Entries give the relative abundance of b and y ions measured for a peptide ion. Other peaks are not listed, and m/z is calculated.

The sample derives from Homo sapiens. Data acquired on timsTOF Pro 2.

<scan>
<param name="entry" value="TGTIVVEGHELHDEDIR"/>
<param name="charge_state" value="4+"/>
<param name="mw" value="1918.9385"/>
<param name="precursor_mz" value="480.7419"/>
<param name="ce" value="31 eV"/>
<mz>288.203 403.230 513.746 532.273 582.276 647.299 694.844 724.842 774.376 784.358 897.442 1026.485</mz>
<i>65 71 71 33 59 57 6 49 100 59 55 45</i>
<label>"y2" "y3" "y8^2+" "y4" "y9^2+" "y5" "b13^2+" "y12^2+" "y13^2+" "y6" "y7" "y8"</label>
</scan>

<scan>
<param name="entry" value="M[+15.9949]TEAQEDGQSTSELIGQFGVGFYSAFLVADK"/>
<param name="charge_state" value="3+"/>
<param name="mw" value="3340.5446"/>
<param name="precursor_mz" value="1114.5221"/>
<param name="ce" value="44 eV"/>
<mz>432.245 692.398 706.271 760.893 763.435 909.975 1006.378 1013.530 1093.410 1281.490 1373.710</mz>
<i>100 71 54 69 47 42 25 39 43 17 42</i>
<label>"y4" "y6" "b6" "y14^2+" "y7" "y17^2+" "b9" "y9" "b10" "b12" "y13"</label>
</scan>

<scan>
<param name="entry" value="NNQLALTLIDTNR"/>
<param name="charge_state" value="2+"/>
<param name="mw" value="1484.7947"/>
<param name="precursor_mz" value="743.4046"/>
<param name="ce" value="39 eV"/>
<mz>229.093 357.152 390.210 470.236 505.237 541.273 618.321 731.405 755.405 832.452 945.536 1016.573 1129.658</mz>
<i>100 82 82 66 68 80 78 44 50 88 66 58 61</i>
<label>"b2" "b3" "y3" "b4" "y4" "b5" "y5" "y6" "b7" "y7" "y8" "y9" "y10"</label>
</scan>

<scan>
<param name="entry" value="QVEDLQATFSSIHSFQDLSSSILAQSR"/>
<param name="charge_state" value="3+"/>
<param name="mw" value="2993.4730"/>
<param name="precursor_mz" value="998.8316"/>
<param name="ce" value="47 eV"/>
<mz>262.151 357.177 461.247 472.204 574.331 585.288 713.346 728.857 774.447 784.384 838.424 861.479 885.431 894.966 909.936 938.482 948.511 981.998 1023.992 1055.532 1061.595 1106.056 1141.574 1205.604 1267.624 1304.680 1319.648 1319.659 1384.180</mz>
<i>7 53 49 31 32 30 43 33 41 25 100 40 35 47 48 64 47 57 46 70 50 68 76 54 40 30 38 37 19</i>
<label>"y2" "b3" "y4" "b4" "y5" "b5" "b6" "b13^2+" "y7" "b7" "y15^2+" "y8" "b8" "y16^2+" "b16^2+" "y17^2+" "y9" "y18^2+" "b18^2+" "y19^2+" "y10" "y20^2+" "y21^2+" "y22^2+" "b23^2+" "y12" "b12" "y24^2+" "y25^2+"</label>
</scan>

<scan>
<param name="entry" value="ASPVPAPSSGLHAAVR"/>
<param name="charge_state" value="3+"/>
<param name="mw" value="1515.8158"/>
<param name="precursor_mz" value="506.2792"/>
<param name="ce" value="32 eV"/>
<mz>256.129 345.224 405.733 416.262 449.249 497.775 533.294 551.288 553.320 581.820 631.354 666.405 723.426 810.458 897.490 994.543 1065.580 1162.633</mz>
<i>17 38 31 26 32 100 17 25 29 60 50 27 93 48 28 35 22 22</i>
<label>"b3" "y3" "y8^2+" "y4" "y9^2+" "y10^2+" "y11^2+" "b12^2+" "y5" "y12^2+" "y13^2+" "y6" "y7" "y8" "y9" "y10" "y11" "y12"</label>
</scan>